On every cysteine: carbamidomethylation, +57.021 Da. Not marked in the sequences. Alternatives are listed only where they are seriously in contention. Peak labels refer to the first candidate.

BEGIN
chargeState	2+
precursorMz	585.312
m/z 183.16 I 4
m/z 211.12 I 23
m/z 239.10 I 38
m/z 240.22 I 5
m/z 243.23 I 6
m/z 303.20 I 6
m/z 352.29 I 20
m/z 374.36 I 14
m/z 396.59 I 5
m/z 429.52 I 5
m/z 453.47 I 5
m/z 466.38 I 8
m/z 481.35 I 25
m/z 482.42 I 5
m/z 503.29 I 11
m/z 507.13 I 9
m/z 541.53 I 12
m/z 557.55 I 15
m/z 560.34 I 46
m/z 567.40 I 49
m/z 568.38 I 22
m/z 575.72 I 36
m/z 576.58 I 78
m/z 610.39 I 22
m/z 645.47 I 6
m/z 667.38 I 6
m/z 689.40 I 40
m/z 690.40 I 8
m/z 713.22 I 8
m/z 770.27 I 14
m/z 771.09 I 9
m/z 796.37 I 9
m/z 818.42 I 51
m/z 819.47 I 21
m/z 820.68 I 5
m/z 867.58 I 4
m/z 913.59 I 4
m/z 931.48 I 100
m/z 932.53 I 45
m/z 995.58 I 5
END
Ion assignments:
303.20: y2
374.36: y3
503.29: y4
560.34: y5
689.40: y6
818.42: y7
931.48: y8
466.38: y8²⁺
239.10: b2
352.29: b3
481.35: b4
610.39: b5
667.38: b6
796.37: b7
867.58: b8
995.58: b9
913.59: y8-H2O
211.12: a2
453.47: a4
576.58: parent-H2O²⁺
482.42: b4+i
690.40: y6+i
819.47: y7+i
932.53: y8+i
Best candidate: [+26.0157]-VLLEEGEAQR [favoured]
Neutral mass: 1168.609 Da

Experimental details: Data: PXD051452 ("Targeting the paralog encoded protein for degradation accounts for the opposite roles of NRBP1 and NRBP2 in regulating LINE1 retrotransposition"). The sample was sourced from Homo sapiens. CHAPS lysis, anti-NRBP1/2 or IgG immunoprecipitation on Protein G Dynabeads, 4–12% Bis-Tris gel, in-gel trypsin digestion; nanoLC C18 on LTQ Orbitrap XL (TOP5) or Orbitrap Elite (TOP25), data-dependent acquisition. Experimental condition: strain: MCF-7; material: cells; extract: immunoprecipitate, in-gel trypsin digest. The protein sample was treated with trypsin for digestion. Fragment m/z values are accurate only to about 0.5.